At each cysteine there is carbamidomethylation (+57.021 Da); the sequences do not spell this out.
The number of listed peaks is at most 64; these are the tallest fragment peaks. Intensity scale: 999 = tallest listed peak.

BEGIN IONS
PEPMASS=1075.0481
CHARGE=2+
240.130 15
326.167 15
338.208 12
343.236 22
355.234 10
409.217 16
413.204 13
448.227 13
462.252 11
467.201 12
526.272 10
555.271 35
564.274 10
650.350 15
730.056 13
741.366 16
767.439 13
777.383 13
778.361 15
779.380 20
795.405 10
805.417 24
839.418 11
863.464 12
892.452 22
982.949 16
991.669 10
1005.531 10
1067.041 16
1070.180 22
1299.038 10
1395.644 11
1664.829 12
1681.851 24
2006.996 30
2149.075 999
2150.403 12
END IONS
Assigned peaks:
240.130	b3
448.227	y3
555.271	b6
564.274	y9-NH3^2
650.350	b7-H2O
741.366	y12^2
805.417	b8
839.418	y6
892.452	b9
1005.531	b10
1664.829	y14-NH3
1681.851	y14
2006.996	y17
2149.075	precursor
Leading candidate: AAPLDSIHSLAAYYIDCIR
Estimated confidence: near certain, 99%
Modified residues: only the fixed ones | Calculated monoisotopic mass: 2148.0674 Da | Mass error: +6.6 ppm | Intensity explained: 80% | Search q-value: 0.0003 | From protein: Fatty acid synthase (FASN, P49327) | Neutral mass: 2148.082 Da | Order taken from the database: L4-D5, A11-Y13, Y14-D16, C17-R19

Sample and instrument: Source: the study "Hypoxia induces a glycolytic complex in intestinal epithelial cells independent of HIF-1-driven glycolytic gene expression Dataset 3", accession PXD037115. Species of origin: Homo sapiens. The sample: strain: Caco-2; material: cells. Enzyme: trypsin. Data acquired on Q Exactive. Multiply charged fragments may be listed at their singly charged m/z, since the data were charge-deconvoluted.